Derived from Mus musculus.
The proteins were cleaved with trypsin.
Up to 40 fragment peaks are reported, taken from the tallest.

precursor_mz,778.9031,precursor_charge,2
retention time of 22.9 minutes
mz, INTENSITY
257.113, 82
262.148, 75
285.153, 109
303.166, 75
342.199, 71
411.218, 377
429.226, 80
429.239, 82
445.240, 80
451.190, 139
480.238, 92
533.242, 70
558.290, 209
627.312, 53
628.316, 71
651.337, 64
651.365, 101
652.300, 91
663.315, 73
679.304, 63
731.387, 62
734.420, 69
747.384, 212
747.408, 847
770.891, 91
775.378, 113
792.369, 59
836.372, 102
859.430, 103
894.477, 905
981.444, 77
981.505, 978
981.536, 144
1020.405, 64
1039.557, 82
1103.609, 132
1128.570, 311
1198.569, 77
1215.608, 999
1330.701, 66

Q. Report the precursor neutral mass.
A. Result 1555.792 Da; calc: (m/z − 1.00728) × 2.

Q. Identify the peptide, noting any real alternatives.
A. {"DLISFSFPQLFSR": "near certain"}

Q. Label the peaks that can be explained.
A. 262.148: y2+ +SR, 747.408: y6+, 894.477: y7+ +F, 981.505: y8+ +S, 1128.570: y9+ +F, 1215.608: y10+ +S, 342.199: b3+ +DLI, 429.239: b4+ +S, 1198.569: y10-NH3+, 411.218: b4-H2O+, 558.290: b5-H2O+

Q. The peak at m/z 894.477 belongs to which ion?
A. m/z 894.477 corresponds to y7+, i.e. the last 7 residues (FPQLFSR), charge 1+.

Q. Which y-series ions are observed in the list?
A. y2, y6, y7, y8, y9 and y10.